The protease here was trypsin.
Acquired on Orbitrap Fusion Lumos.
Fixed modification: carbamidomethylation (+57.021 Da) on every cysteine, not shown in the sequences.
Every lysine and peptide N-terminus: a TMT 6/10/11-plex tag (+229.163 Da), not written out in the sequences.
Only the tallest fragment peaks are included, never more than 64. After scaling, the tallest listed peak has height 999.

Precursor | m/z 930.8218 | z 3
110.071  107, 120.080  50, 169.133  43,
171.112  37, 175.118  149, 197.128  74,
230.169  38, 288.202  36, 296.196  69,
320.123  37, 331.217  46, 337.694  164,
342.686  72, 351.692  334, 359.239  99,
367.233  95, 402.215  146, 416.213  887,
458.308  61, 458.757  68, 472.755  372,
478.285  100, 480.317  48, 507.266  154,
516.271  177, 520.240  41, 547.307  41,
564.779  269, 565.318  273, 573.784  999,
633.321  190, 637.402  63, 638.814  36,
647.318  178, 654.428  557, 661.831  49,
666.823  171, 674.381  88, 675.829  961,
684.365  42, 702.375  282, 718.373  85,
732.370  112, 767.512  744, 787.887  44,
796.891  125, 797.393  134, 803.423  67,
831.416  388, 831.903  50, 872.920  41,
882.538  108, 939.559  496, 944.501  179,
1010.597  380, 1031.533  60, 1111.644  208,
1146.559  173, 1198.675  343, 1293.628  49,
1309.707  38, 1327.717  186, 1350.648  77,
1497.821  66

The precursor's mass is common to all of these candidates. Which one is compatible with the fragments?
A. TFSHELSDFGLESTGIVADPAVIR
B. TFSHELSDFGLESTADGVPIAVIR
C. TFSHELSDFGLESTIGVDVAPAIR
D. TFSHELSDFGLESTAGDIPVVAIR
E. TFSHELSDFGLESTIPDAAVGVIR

Option D: TFSHELSDFGLESTAGDIPVVAIR.

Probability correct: 0.99
Matched peaks: 110.071 (immonium H), 120.080 (immonium F), 169.133 (int. PV-CO), 171.112 (int. GL), 175.118 (y1), 197.128 (int. PV), 230.169 (cleaved tag), 288.202 (y2), 296.196 (int. PVV), 320.123 (int. DFG), 331.217 (b1), 342.686 (b4-H2O++), 351.692 (b4++), 359.239 (y3), 367.233 (int. PVVA), 416.213 (b5++), 458.308 (y4), 472.755 (b6++), 478.285 (b2), 480.317 (int. PVVAI), 507.266 (b7-H2O++), 516.271 (b7++), 547.307 (b3-H2O), 564.779 (b8-H2O++), 565.318 (b3), 573.784 (b8++), 637.402 (y6-NH3), 647.318 (b9++), 654.428 (y6), 666.823 (b10-H2O++), 674.381 (a4), 675.829 (b10++), 684.365 (b4-H2O), 702.375 (b4), 732.370 (b11++), 767.512 (y7), 787.887 (b12-H2O++), 796.891 (b12++), 797.393 (b12++ isotope), 803.423 (a5), 831.416 (b5), 882.538 (y8), 939.559 (y9), 944.501 (b6), 1010.597 (y10), 1031.533 (b7), 1111.644 (y11), 1146.559 (b8), 1198.675 (y12), 1293.628 (b9), 1309.707 (y13-H2O), 1327.717 (y13), 1350.648 (b10), 1497.821 (y15)